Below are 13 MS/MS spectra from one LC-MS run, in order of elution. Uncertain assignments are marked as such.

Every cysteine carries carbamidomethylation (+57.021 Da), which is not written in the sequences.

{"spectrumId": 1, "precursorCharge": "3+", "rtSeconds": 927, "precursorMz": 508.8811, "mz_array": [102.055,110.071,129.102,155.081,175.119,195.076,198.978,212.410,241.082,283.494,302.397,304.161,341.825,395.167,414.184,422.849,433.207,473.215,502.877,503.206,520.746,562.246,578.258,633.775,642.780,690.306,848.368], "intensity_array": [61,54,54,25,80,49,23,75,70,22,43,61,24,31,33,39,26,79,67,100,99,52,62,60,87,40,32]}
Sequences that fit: {"(-17.03)-QEEDGRHQEEER": "98%"}
Matched intensity: 68%
Backbone bonds with an ion: 9 of 11
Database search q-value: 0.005
Order not fixed by the main ion series: Q1-E2, G5-R6
Peak assignments: parent-17^3 (503.206) | y8^2 (520.746) | y10^2 (642.780) | y1 (175.119) | b2 (241.082) | parent-18^3 (502.877) | y9^2 (578.258) | y2 (304.161) | immonium E (102.055) | y10-18^2 (633.775) | immonium H (110.071) | y4 (562.246) | y5 (690.306) | y6^2 (414.184) | int(HQE) (395.167) | y3 (433.207)

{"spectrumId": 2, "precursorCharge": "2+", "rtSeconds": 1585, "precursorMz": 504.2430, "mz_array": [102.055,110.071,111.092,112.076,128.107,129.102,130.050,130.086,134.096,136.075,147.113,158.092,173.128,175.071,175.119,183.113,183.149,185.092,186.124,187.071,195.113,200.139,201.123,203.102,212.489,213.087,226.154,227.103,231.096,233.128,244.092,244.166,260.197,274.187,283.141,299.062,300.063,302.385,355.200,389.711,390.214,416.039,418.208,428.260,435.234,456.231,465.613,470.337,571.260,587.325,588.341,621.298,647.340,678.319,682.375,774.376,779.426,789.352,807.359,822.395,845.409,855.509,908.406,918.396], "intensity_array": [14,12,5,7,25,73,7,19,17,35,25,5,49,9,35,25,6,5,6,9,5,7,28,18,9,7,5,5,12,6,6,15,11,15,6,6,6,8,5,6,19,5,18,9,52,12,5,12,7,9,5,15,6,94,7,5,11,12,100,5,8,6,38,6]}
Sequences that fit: {"VTEGGEPYR": "95%"}
Matched intensity: 56%
Backbone bonds with an ion: 6 of 8
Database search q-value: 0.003
Order not fixed by the main ion series: G5-E6, P7-Y8
Peak assignments: y7 (807.359) | y6 (678.319) | y3 (435.234) | a2 (173.128) | y8 (908.406) | y1 (175.119) | immonium Y (136.075) | b2 (201.123) | b2-18 (183.113) | y3-17 (418.208) | int(TE-28) (203.102) | y5 (621.298) | immonium E (102.055) | int(TE) (231.096) | y7-18 (789.352) | int(EG) (187.071) | int(TE-18) (213.087) | int(EGG) (244.092) | y1-17 (158.092) | int(EP) (227.103)

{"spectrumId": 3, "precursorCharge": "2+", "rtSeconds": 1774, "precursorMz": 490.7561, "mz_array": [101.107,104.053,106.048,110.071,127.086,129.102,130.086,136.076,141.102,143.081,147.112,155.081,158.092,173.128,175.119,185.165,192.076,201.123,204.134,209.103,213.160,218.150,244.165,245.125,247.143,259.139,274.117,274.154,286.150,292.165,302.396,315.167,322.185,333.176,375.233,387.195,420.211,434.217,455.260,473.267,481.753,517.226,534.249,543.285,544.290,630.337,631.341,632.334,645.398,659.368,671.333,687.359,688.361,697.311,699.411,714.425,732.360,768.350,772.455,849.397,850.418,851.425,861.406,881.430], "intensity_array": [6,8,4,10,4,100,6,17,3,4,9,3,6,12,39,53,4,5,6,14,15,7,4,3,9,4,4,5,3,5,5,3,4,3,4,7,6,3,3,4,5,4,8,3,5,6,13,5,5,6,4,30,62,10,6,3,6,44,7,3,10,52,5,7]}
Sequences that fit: {"VIAYNSEGK": "99%"}
Matched intensity: 42%
Backbone bonds with an ion: 8 of 8
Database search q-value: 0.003
Order not fixed by the main ion series: none
Peak assignments: y1-18 (129.102) | a2 (185.165) | y7 (768.350) | immonium Y (136.076) | b2 (213.160) | y6 (697.311) | y1 (147.112) | y5 (534.249) | y8 (881.430) | y4 (420.211) | immonium K (101.107) | y1-17 (130.086) | y2 (204.134) | parent-18^2 (481.753) | y5-17 (517.226) | b5-18 (543.285) | y3-18 (315.167) | y3 (333.176)

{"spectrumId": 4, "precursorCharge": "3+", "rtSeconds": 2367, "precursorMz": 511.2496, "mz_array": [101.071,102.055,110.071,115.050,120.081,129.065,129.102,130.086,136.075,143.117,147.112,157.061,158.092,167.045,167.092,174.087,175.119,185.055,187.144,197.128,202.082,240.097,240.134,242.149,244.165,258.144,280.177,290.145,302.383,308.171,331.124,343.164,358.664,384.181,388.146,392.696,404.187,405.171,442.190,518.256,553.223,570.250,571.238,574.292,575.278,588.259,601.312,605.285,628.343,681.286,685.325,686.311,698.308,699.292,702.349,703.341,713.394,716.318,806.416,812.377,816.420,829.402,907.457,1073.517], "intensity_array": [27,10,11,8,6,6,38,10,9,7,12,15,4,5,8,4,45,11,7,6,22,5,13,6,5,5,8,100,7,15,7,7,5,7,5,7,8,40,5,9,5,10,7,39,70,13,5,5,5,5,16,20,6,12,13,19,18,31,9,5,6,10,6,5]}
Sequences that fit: no confident match
A peptide near this m/z would explain some peaks: SNEKEQLQGLNDR, charge 3, m/z 510.92; its peaks: y1 (175.119) | b2 (202.082) | y2 (290.145) | b3 (331.124) | y3 (404.187) | y5 (574.292) | b5 (588.259) | y6 (702.349) | b6 (716.318) | b7 (829.402)

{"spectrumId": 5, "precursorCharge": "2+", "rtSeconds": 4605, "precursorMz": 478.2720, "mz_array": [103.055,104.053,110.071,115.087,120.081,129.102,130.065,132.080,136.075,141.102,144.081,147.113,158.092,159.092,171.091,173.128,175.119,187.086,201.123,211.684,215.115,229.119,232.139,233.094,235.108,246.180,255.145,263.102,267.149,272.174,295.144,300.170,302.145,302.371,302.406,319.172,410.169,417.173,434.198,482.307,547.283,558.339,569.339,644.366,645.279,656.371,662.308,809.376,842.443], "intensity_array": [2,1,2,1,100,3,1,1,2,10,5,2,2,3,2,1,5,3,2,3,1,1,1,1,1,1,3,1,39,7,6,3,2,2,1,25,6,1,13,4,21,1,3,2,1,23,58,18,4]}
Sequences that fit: {"LWSSPLPR": "90%"}
Matched intensity: 14%
Backbone bonds with an ion: 6 of 7
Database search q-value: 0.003
Order not fixed by the main ion series: P5-L6
Peak assignments: y6 (656.371) | y2 (272.174) | y1 (175.119) | y4 (482.307) | y7 (842.443) | b2 (300.170) | y5 (569.339) | immonium W (159.092) | y2-17 (255.145) | y1-17 (158.092)

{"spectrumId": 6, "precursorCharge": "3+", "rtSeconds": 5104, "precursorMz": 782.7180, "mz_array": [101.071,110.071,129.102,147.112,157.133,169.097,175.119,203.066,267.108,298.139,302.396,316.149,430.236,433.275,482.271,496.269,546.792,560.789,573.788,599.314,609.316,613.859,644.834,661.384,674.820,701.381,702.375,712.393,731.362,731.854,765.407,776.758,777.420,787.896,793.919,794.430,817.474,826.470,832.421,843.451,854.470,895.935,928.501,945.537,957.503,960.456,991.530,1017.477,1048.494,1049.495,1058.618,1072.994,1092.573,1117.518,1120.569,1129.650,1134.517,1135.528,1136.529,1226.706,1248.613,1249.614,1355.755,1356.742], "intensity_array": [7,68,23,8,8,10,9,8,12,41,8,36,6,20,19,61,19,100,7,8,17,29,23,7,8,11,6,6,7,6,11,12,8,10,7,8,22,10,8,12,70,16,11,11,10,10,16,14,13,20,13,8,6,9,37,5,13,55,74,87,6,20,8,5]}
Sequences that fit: unknown
A peptide near this m/z would explain some peaks: RLEAELAAHEPAIQGVLDTGKK, charge 3, m/z 782.76; its peaks: y1 (147.112) | y4 (433.275) | b5 (599.314) | y6 (661.384) | b6 (712.393) | y8 (817.474) | b8 (854.470) | y9 (945.537) | b9 (991.530) | y10 (1058.618) | b10 (1120.569) | y11 (1129.650) | y12 (1226.706) | y13 (1355.755)

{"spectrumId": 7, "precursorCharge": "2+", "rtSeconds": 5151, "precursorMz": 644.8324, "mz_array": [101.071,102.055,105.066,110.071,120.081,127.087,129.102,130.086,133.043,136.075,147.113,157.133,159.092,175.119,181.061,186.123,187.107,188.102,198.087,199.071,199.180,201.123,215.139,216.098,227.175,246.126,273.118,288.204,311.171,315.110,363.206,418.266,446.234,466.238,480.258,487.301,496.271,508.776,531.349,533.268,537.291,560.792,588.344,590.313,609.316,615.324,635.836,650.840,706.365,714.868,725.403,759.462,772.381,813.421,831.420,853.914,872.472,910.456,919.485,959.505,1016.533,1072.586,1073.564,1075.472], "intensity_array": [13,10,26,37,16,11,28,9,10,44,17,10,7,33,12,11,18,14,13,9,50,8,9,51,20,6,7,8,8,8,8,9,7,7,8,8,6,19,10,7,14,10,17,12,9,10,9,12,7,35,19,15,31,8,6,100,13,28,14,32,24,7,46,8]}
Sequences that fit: {"SQGPCLDISALK": "98%"}
Matched intensity: 28%
Backbone bonds with an ion: 7 of 11
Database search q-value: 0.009
Protein match: Formin-like protein 1 (Fmnl1, Q9JL26)
Order not fixed by the main ion series: S1-Q2, L6-D7, S9-L11
Peak assignments: b2 (216.098) | y10 (1073.564) | y1-18 (129.102) | y9^2 (508.776) | y1 (147.113) | y7 (759.462) | y10^2 (537.291) | y8 (919.485) | a2 (188.102) | b2-18 (198.087) | immonium Q (101.071) | immonium C(cam) (133.043) | y5 (531.349) | b2-17 (199.071) | y1-17 (130.086) | y4 (418.266) | int(GPC) (315.110) | b3 (273.118)

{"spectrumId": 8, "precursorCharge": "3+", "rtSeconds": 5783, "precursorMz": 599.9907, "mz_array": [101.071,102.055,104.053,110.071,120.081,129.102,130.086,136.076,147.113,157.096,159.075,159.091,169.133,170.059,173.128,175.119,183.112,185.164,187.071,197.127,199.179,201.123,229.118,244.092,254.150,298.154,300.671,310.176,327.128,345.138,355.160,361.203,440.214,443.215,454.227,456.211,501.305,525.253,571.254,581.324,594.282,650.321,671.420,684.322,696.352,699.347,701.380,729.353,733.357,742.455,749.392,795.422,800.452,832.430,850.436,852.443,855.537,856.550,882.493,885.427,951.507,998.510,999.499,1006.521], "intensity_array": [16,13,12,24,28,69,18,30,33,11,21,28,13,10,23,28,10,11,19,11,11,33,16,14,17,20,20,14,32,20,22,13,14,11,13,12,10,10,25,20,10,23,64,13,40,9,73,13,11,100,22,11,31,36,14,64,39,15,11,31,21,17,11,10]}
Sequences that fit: {"WKPVGMADLVTPEQVK": "90%"}
Matched intensity: 34%
Backbone bonds with an ion: 5 of 15
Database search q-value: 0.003
Order not fixed by the main ion series: W1-D8, P12-V15
Peak assignments: y6 (701.380) | y1-18 (129.102) | y1 (147.113) | y7 (800.452) | b8 (885.427) | immonium W (159.091) | int(PVGMAD) (571.254) | int(PEQ) (355.160) | b2-17 (298.154) | y5^2 (300.671) | y1-17 (130.086) | b9 (998.510) | int(PVG) (254.150) | immonium Q (101.071) | immonium E (102.055) | int(PEQV) (454.227) | immonium M (104.053) | int(TPEQ) (456.211) | b8^2 (443.215) | b9 M+1 (999.499)

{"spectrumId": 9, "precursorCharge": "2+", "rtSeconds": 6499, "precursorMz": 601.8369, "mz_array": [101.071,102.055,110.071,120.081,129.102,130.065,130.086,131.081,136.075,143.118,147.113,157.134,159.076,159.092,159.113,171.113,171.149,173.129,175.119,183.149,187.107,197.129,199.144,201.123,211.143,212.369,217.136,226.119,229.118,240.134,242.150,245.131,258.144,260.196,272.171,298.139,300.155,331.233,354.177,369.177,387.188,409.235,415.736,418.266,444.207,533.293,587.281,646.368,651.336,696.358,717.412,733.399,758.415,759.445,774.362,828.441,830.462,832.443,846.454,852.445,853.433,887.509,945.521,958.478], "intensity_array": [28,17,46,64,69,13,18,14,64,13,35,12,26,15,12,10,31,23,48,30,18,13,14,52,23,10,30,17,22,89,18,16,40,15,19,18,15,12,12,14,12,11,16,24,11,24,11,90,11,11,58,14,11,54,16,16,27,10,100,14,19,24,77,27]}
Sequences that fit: {"ASVVEALDSALK": "99%"}
Matched intensity: 43%
Backbone bonds with an ion: 10 of 11
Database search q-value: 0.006
Order not fixed by the main ion series: A1-S2
Peak assignments: y8 (846.454) | y6 (646.368) | b3-18 (240.134) | y9 (945.521) | y1-18 (129.102) | y7 (717.412) | b3 (258.144) | y1 (147.113) | b2 (159.076) | y4 (418.266) | y5 (533.293) | y1-17 (130.086) | immonium E (102.055) | y8-18 (828.441) | y2 (260.196) | int(VEA) (300.155) | a2 (131.081) | int(ALDS) (387.188) | y3 (331.233)

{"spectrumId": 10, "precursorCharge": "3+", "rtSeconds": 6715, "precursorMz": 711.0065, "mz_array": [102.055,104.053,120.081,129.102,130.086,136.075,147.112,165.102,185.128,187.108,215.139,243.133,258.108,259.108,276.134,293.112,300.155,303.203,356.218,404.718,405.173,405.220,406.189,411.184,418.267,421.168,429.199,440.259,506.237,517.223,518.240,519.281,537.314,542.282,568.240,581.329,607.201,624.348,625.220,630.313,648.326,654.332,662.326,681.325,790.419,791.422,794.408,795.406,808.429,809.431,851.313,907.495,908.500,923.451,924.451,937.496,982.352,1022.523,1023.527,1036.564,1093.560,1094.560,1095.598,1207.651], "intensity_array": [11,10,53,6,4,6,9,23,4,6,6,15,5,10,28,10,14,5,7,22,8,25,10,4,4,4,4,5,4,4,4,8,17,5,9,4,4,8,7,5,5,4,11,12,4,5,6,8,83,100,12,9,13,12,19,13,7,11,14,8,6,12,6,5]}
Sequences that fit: unknown

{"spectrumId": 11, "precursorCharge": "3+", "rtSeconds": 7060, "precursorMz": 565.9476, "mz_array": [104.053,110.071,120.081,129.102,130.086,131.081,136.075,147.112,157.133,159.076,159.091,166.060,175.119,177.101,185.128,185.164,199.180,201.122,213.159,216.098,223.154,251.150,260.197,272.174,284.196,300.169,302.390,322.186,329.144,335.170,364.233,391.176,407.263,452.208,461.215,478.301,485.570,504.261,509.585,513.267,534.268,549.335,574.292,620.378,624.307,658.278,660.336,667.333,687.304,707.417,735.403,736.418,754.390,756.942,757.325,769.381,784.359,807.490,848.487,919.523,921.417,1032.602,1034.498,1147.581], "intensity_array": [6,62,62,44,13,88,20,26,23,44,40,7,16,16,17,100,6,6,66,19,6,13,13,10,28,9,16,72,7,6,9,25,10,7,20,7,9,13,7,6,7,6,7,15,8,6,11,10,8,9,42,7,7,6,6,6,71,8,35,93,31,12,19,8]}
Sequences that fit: {"SAGFWIIHPYSDFR": "99%"}
Matched intensity: 49%
Backbone bonds with an ion: 10 of 13
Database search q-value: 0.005
Order not fixed by the main ion series: S1-A2, Y10-D12
Peak assignments: a2 (131.081) | y2 (322.186) | y6 (784.359) | immonium F (120.081) | immonium H (110.071) | b2 (159.076) | immonium W (159.091) | y7 (921.417) | int(GFW) (391.176) | immonium Y (136.075) | y7^2 (461.215) | b3 (216.098) | y8 (1034.498) | y1 (175.119) | int(GFWI) (504.261) | int(IH) (251.150) | y10^2 (667.333) | int(WI-28) (272.174) | int(WI) (300.169) | int(IIH) (364.233) | y9 (1147.581) | y5 (687.304) | y9^2 (574.292) | y7-18^2 (452.208) | int(IH-28) (223.154) | y12^2 (769.381)

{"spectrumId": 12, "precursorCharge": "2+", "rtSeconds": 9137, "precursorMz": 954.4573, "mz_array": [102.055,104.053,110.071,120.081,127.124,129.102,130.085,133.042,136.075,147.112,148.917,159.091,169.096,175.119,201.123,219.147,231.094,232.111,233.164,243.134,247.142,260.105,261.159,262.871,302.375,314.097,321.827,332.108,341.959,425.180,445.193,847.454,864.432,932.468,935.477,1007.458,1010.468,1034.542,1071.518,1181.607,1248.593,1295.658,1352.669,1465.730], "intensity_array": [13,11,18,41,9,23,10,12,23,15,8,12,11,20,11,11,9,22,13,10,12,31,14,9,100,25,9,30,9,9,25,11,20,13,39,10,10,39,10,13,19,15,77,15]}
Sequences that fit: no reliable match

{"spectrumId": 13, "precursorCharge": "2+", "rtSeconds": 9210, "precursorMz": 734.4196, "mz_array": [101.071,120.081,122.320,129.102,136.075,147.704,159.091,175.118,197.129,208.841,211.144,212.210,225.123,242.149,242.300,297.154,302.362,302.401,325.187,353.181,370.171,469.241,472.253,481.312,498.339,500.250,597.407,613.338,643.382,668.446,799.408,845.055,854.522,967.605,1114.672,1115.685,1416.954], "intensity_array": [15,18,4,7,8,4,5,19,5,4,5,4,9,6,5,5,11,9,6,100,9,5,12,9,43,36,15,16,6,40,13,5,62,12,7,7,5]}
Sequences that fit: no confident match

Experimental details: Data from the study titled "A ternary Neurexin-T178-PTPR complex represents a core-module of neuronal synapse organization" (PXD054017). Species in the dataset: Mus musculus and Rattus norvegicus. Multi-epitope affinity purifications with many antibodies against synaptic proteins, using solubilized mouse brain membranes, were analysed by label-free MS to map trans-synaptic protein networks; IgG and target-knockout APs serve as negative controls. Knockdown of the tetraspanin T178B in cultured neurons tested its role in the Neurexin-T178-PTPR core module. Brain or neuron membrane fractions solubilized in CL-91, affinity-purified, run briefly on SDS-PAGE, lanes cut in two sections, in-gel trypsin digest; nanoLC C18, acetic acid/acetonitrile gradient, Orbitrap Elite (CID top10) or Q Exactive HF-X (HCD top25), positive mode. Conditions of this sample: material: brain membrane fraction; treatment: none (input membranes); method: Q Exactive HF-X, HCD top25. Proteolytic enzyme: trypsin. For these spectra the fragmentation method was HCD.